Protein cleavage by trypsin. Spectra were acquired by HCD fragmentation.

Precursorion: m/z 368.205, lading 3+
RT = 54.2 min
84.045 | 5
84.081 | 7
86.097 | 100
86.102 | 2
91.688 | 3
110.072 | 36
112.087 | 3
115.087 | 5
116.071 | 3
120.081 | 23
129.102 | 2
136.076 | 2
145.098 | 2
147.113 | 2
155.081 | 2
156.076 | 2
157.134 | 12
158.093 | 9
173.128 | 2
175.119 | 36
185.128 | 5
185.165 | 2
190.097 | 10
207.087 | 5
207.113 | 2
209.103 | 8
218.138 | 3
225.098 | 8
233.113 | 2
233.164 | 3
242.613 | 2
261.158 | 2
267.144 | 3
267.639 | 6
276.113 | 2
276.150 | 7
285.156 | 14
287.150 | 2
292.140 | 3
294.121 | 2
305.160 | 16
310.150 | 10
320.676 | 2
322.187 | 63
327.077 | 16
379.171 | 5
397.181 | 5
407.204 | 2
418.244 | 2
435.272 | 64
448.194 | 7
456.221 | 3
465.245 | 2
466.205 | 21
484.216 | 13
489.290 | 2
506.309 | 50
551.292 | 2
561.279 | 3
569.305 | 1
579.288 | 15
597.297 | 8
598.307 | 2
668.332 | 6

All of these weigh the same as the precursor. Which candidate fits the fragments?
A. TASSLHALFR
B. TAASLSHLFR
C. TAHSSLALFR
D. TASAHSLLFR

C.

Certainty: 0.99
Peak labels: 175.119 [y1] | 322.187 [y2] | 435.272 [y3] | 218.138 [y3^2+] | 506.309 [y4] | 310.150 [b3] | 397.181 [b4] | 484.216 [b5] | 242.613 [b5^2+] | 597.297 [b6] | 668.332 [b7] | 158.093 [y1-NH3] | 305.160 [y2-NH3] | 418.244 [y3-NH3] | 155.081 [b2-H2O] | 292.140 [b3-H2O] | 379.171 [b4-H2O] | 466.205 [b5-H2O] | 579.288 [b6-H2O] | 145.098 [a2] | 456.221 [a5] | 569.305 [a6] | 157.134 [internal LA-CO] | 185.128 [internal LA] | 207.087 [internal HS-H2O] | 209.103 [internal AH] | 225.098 [internal HS] | 233.164 [internal LF-CO] | 261.158 [internal LF] | 86.097 [immonium L/I] | 110.072 [immonium H] | 112.087 [immonium R-NH3] | 120.081 [immonium F]